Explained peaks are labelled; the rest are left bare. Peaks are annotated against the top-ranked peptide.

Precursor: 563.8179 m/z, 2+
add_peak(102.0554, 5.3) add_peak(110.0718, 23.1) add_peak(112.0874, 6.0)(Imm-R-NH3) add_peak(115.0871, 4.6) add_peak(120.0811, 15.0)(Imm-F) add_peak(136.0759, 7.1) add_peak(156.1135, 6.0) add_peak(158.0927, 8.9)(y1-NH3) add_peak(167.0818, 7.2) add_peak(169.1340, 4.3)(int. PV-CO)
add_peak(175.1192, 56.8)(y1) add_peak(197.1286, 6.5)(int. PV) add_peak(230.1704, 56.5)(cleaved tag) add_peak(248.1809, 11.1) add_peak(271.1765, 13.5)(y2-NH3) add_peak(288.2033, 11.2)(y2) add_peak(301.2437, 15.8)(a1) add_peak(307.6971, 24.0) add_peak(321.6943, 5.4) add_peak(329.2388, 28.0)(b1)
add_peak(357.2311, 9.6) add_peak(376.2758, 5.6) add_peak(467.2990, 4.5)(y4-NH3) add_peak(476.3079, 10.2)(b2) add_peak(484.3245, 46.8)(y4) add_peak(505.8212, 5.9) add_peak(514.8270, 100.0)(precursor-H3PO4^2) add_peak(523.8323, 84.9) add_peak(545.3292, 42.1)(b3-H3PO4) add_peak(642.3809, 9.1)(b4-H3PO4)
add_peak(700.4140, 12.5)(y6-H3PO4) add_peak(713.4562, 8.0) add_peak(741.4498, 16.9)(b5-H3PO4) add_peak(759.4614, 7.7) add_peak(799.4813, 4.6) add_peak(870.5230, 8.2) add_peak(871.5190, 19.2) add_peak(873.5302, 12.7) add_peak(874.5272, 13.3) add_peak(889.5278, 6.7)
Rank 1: [TMT6plex]-VFS[Phospho]PVIR
Assignment confidence: very strong, 99%
Alternatives: nothing close
Calculated monoisotopic mass: 1125.6150 Da; Mass error: +5.5 ppm; Share of listed intensity explained: 62%; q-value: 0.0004

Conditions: The specimen is from Mus musculus. Conditions of this sample: method: TMT labelled, phosphopeptide enrichment, LC-MS/MS. Proteolysis: trypsin. Ion dissociation was performed by HCD.